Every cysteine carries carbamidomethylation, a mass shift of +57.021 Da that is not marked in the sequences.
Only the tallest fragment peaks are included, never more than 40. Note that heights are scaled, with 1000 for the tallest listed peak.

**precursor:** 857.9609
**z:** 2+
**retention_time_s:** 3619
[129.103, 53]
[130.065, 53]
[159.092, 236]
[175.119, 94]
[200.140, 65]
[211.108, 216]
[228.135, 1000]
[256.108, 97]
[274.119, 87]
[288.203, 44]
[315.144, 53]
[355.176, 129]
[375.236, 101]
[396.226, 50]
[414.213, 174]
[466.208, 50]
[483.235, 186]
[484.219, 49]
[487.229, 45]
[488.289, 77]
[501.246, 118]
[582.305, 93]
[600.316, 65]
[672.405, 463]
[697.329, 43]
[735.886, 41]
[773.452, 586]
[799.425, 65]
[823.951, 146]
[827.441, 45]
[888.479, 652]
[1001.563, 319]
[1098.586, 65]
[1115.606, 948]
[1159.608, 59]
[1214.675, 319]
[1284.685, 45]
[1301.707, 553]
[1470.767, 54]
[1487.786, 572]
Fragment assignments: 159.09 is immonium W, 175.12 is y1, 200.14 is a2, 211.11 is b2-NH3, 228.14 is b2, 256.11 is internal WS-H2O, 274.12 is internal WS, 288.20 is y2, 315.14 is internal QW, 375.24 is y3, 414.21 is b3, 483.24 is b4-H2O, 484.22 is b4-NH3, 487.23 is internal WSVN, 501.25 is b4, 582.31 is b5-H2O, 600.32 is b5, 672.41 is y6, 697.33 is b6-NH3, 735.89 is y13-NH3^2, 773.45 is y7, 799.43 is y14-H2O^2, 827.44 is b7, 888.48 is y8, 1001.56 is y9, 1098.59 is y10-NH3, 1115.61 is y10, 1214.68 is y11, 1284.69 is y12-NH3, 1301.71 is y12, 1470.77 is y13-NH3, 1487.79 is y13
Candidates:
1. VQWSVNLDTPSLSLR (confident)
Modifications: none; Molecular formula: C76H123N21O24; Theoretical neutral mass: 1713.9050 Da; Precursor error: +1.3 ppm; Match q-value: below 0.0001; Protein match: Outer membrane protein assembly factor BamB (bamB, A0A6L9JJL6); Neutral mass: 1713.907 Da; Order not fixed by the main ion series: V1-Q2, P10-L12

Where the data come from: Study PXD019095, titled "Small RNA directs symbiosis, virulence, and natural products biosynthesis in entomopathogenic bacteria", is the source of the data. The sample is from Photorhabdus laumondii. Enzyme: trypsin. Which instrument? Q Exactive.